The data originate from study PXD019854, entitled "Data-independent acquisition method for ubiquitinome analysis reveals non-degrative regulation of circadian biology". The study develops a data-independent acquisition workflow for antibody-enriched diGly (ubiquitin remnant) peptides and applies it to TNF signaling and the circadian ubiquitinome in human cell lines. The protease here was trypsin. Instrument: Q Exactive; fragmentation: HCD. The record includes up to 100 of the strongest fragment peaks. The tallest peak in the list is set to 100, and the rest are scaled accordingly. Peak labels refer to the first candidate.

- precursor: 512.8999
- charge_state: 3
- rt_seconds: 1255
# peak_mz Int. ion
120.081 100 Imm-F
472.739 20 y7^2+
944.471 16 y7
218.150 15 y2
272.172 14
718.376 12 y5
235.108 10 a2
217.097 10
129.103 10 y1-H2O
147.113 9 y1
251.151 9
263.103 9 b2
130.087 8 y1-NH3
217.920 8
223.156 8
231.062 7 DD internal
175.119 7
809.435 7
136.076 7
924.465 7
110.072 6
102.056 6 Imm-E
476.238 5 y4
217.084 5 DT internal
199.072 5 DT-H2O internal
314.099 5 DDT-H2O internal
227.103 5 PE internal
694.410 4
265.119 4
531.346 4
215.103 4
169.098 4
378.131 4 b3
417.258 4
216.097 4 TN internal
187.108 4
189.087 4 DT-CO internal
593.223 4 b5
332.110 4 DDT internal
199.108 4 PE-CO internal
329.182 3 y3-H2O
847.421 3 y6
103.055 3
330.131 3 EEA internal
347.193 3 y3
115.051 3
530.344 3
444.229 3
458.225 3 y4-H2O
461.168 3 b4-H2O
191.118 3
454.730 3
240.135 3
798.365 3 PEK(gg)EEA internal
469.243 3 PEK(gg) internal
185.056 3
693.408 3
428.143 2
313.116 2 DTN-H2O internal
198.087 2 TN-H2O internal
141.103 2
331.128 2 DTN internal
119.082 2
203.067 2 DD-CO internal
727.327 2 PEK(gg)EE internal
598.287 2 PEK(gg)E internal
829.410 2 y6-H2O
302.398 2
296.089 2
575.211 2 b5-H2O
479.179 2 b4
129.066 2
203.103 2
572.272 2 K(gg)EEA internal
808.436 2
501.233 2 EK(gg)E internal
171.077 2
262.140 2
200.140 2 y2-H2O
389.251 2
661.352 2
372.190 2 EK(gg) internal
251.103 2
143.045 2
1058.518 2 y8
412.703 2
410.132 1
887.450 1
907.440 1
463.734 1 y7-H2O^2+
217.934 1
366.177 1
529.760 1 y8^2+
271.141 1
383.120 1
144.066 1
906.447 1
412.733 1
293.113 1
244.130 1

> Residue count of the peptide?
Its length is 12 residues.

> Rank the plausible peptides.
{"FDDTNPEK(gg)EEAK": "very high, 99%"}

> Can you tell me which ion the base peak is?
The peak at m/z 120.081 comes from Imm-F, that is, the immonium ion of phenylalanine.

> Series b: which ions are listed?
b2, b3, b4 and b5.

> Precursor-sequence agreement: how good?
A theoretical m/z of 512.8986 puts the error at +2.5 ppm.